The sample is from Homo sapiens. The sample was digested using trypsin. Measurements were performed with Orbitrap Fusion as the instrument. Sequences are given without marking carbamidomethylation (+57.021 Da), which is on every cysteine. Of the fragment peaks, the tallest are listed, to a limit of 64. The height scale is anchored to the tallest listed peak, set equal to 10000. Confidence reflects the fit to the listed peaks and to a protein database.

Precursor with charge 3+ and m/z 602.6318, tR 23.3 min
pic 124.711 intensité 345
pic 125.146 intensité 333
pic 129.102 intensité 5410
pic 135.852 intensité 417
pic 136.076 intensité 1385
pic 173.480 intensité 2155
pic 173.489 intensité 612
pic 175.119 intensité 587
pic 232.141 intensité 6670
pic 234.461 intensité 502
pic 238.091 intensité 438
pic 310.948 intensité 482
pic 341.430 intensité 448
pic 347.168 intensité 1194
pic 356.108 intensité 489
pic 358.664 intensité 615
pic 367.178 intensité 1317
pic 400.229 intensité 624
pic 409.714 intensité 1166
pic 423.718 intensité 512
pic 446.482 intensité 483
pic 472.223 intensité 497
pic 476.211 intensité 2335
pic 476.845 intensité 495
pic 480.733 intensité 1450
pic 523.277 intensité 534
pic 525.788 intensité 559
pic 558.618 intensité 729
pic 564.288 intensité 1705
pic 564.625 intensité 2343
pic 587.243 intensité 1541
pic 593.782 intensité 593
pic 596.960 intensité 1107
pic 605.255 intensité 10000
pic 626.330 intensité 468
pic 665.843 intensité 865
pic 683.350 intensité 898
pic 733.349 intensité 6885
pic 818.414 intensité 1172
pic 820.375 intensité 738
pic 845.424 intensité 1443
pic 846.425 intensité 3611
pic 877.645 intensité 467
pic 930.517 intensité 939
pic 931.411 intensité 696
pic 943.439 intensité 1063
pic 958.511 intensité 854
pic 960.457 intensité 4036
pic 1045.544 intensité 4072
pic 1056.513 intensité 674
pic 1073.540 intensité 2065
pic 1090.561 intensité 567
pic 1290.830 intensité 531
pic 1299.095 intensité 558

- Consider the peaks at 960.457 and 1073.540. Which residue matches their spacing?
  Gap of 113.083 observed, consistent with residue mass 113.084 for leucine or isoleucine (L/I).

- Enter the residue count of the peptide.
  Length: 15 residues.

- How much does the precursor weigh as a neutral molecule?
  1804.874 Da, the result of (m/z minus 1.00728) times 3.

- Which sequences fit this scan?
  1. DKRPEGYNLKEEDGR [near certain]

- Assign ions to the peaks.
  136.08	Imm-Y
175.12	y1
232.14	y2
347.17	y3
358.66	y6-NH3++
367.18	y6++
400.23	b3
423.72	y7++
472.22	b8-NH3++
476.21	y4
480.73	b8++
564.29	y14+++
564.63	y14+++ M+1
587.24	y5-H2O
596.96	precursor-NH3+++
605.26	y5
626.33	b5
665.84	b11++
683.35	b6
733.35	y6
960.46	b8
1045.54	a9
1056.51	b9-NH3
1073.54	b9